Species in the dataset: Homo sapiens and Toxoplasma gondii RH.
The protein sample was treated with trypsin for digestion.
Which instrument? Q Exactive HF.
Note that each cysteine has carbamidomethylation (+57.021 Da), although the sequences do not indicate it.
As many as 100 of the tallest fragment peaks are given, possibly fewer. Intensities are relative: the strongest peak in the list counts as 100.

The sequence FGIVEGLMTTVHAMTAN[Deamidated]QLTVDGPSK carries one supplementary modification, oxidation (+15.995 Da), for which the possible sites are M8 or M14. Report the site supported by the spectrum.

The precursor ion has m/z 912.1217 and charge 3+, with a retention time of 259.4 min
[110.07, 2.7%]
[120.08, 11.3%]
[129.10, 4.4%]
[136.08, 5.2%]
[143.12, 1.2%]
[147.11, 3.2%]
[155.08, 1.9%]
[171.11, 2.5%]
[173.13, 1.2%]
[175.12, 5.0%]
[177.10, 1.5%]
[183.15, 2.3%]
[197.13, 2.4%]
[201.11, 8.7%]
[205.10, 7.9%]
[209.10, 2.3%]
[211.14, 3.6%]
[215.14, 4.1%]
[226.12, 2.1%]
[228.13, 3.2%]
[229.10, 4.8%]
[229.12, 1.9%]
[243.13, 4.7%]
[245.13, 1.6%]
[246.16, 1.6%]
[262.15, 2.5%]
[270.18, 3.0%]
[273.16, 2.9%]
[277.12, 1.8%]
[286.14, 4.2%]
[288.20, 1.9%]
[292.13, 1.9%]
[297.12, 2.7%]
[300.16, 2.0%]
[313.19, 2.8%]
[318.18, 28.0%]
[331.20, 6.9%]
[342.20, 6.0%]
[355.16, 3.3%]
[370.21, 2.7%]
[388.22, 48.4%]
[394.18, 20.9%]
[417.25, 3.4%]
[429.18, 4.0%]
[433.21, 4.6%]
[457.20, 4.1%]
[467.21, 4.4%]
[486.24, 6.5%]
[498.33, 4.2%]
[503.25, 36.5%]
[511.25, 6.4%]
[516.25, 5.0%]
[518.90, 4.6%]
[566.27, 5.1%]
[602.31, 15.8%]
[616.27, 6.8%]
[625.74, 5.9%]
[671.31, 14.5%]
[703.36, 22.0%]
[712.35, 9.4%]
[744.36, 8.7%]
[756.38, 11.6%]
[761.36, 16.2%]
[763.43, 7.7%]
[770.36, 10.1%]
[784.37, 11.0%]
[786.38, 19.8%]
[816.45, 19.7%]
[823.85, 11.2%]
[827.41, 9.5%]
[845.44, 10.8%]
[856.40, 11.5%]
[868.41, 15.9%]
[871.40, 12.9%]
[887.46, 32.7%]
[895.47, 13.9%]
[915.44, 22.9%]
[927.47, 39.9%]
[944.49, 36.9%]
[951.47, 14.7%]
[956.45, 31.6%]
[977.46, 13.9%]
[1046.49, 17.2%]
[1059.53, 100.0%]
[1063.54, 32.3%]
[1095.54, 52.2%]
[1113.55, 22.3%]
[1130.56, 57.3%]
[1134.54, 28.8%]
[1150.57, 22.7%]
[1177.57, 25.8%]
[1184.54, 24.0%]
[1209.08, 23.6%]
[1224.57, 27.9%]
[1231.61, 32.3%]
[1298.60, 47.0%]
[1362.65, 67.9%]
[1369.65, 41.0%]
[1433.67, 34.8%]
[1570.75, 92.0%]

M8 carries the modification: FGIVEGLM[Oxidation]TTVHAMTAN[Deamidated]QLTVDGPSK. Modification at M8 explains y13 at 1362.65, y14 at 1433.67 and y15 at 1570.75; modification at M14 does not.

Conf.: 98%
Matched peaks: imm H at 110.07, imm F at 120.08, y1-H2O at 129.10, GI-CO internal at 143.12, y1 at 147.11, GP internal at 155.08, GI internal at 171.11, a2 at 177.10, LT-H2O internal at 197.13, b2 at 205.10, HA internal at 209.10, LT internal at 215.14, GIV internal at 270.18, VEG internal at 286.14, y3-H2O at 313.19, b3 at 318.18, y3 at 331.20, IVE internal at 342.20, y4-H2O at 370.21, y4 at 388.22, b4 at 417.25, y5 at 503.25, y6 at 602.31, y7 at 703.36, y8 at 816.45, y9-NH3 at 927.47, y9 at 944.49, y10 at 1059.53, y11-NH3 at 1113.55, y11 at 1130.56, y22-H2O^2 at 1150.57, y23^2 at 1209.08, y12 at 1231.61, y13 at 1362.65, y14 at 1433.67, y15 at 1570.75